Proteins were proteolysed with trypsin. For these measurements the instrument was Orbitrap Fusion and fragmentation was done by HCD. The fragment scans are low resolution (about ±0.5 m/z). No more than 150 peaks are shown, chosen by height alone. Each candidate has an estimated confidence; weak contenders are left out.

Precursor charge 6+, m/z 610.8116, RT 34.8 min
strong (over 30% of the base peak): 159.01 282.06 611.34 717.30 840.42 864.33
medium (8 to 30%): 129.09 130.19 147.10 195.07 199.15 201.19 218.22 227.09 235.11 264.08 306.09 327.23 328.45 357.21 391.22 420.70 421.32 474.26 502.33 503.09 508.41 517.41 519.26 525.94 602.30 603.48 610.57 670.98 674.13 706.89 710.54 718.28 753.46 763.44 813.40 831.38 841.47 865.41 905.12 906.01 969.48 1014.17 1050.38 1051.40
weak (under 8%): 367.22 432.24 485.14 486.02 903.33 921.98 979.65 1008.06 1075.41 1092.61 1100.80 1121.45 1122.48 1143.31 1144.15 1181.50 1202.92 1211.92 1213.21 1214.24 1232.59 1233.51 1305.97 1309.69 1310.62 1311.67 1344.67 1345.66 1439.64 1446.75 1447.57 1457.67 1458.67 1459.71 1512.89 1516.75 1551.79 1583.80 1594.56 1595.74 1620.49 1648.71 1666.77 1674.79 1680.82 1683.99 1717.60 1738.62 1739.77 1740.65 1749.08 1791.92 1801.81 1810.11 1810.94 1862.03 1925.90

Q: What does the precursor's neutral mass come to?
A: Applying (m/z − 1.00728) × 6 yields 3658.826 Da.

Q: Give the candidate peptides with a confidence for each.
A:
- LSGHPEFEAGNVHTDFIPQHHKDLLPSHSTIAK	confident, 99%

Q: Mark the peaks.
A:
  129.09 y1-H2O
  147.10 y1
  201.19 b2
  218.22 y2
  367.22 a4
  420.70 y8^2
  432.24 y4
  474.26 b5-H2O
  485.14 b9^2
  502.33 y5-NH3
  519.26 y5
  840.42 y8
  841.47 y8 isotope
  903.33 b24^3
  905.12 y16^2
  921.98 y25^3
  1014.17 y27^3
  1092.61 y19^2
  1121.45 b11-H2O
  1122.48 b11-NH3
  1143.31 y20^2
  1181.50 y11
  1211.92 y21^2
  1309.69 y12
  1310.62 y12 isotope
  1583.80 y14

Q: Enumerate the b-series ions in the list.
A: b2, b9 and b24.